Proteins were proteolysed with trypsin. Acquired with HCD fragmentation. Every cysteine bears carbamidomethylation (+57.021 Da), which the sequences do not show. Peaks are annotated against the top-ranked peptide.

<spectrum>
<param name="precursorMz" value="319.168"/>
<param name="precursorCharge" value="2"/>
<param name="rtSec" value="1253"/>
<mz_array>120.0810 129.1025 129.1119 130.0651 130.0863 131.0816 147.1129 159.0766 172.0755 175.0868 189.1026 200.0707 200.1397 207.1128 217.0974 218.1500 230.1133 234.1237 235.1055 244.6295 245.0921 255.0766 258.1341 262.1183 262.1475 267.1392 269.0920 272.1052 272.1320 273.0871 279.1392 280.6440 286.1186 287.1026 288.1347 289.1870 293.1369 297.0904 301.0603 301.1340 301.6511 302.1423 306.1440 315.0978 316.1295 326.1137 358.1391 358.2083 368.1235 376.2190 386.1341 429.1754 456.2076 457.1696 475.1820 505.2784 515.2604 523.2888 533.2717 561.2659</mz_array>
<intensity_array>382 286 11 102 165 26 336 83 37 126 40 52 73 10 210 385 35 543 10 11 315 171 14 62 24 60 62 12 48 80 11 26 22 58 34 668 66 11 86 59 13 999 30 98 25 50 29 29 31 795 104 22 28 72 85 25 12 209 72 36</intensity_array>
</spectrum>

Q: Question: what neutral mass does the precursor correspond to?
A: Subtract 1.00728 from the m/z and multiply the result by 2: 636.321 Da.

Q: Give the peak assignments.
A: 120.0810 = imm F, 129.1025 = y1-H2O, 130.0863 = y1-NH3, 131.0816 = int. SA-CO, 147.1129 = y1, 159.0766 = int. SA, 200.1397 = y2-H2O, 207.1128 = int. FS-CO, 217.0974 = int. FS-H2O, 218.1500 = y2, 230.1133 = int. SAA, 234.1237 = a2, 235.1055 = int. FS, 245.0921 = b2-NH3, 262.1183 = b2, 262.1475 = y5^2, 288.1347 = int. FSA-H2O, 289.1870 = y3, 306.1440 = int. FSA, 358.2083 = y4-H2O, 376.2190 = y4, 505.2784 = y5-H2O, 523.2888 = y5

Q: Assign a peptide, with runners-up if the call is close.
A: NFSAAK
Conf.: firm, 99%